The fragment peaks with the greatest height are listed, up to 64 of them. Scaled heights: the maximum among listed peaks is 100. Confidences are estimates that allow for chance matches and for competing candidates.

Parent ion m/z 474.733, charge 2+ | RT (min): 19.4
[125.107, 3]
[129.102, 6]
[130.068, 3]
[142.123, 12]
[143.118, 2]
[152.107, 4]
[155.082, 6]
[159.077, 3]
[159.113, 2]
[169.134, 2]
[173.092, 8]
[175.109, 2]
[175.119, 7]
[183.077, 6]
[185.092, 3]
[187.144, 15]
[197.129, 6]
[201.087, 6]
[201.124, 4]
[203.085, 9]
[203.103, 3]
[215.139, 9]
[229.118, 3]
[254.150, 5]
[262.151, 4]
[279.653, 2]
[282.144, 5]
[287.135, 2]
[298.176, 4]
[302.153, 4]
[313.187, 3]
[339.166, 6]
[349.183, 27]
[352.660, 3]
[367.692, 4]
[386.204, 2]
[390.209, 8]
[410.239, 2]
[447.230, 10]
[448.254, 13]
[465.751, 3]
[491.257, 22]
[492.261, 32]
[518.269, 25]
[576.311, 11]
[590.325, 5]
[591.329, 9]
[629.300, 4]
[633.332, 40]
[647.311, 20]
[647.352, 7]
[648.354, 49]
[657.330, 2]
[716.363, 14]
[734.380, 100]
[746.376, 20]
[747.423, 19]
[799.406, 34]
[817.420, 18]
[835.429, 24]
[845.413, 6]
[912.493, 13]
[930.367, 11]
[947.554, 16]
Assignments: 799.406: y8-H2O, 518.269: y5, 647.311: y6, 746.376: y7, 817.420: y8, 447.230: y4, 203.085: b2, 390.209: y3, 175.119: y1, 629.300: y6-H2O, 262.151: y2, 302.153: b3
ID: MAVEAGQSR
Conf.: 99%
Modified residues: none
Chemical formula: C37H65N13O14S
Intensity explained: 22%
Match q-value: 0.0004
Protein match: Regulator of MON1-CCZ1 complex (RMC1, Q96DM3)
Position in protein: 432-440
Organism: Homo sapiens
Residues whose order the peaks leave open: none

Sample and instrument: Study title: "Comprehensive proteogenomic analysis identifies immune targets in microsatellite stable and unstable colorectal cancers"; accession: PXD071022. Sample origin: Homo sapiens. Recorded for this sample: material: primary tumor tissue (colon); clinical group: colorectal adenocarcinoma; extract: HLA class I peptides (W6/32 immunoprecipitation). The peptides were not produced by a protease digestion step. These spectra were measured on Orbitrap Ascend.